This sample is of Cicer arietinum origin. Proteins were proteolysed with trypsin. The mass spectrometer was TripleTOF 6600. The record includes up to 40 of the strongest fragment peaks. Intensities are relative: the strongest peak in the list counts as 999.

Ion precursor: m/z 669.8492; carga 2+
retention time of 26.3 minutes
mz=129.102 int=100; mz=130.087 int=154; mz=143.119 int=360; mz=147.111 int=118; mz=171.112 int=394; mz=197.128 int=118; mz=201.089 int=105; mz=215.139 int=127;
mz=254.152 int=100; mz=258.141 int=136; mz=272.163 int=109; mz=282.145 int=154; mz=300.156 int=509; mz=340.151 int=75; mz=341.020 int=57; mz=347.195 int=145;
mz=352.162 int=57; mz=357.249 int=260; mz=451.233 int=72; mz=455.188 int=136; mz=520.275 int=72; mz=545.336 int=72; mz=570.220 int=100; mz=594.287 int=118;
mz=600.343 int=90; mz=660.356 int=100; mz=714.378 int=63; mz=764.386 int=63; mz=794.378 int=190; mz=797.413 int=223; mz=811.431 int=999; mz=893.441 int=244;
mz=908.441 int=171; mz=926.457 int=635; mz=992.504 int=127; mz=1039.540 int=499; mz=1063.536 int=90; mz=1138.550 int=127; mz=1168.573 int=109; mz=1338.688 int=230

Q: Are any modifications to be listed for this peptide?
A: Yes, the peptide bears acetylation on the N-terminus.

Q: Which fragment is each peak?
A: 147.111 -> y1, 347.195 -> y3, 545.336 -> y5, 660.356 -> y6, 797.413 -> y7, 926.457 -> y8, 1039.540 -> y9, 520.275 -> y9^2, 201.089 -> b2, 300.156 -> b3, 794.378 -> b7, 893.441 -> b8, 992.504 -> b9, 1063.536 -> b10, 129.102 -> y1-18, 130.087 -> y1-17, 258.141 -> y2-18, 908.441 -> y8-18, 282.145 -> b3-18, 272.163 -> a3, 1338.688 -> precursor, 143.119 -> internal VA-28, 171.112 -> internal VA, 352.162 -> internal HDV, 451.233 -> internal HDVV

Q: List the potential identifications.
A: [Acetyl]-GTVLEHDVVAEK
Confidence: almost certain, 99%

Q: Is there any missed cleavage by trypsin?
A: Missed sites: 0.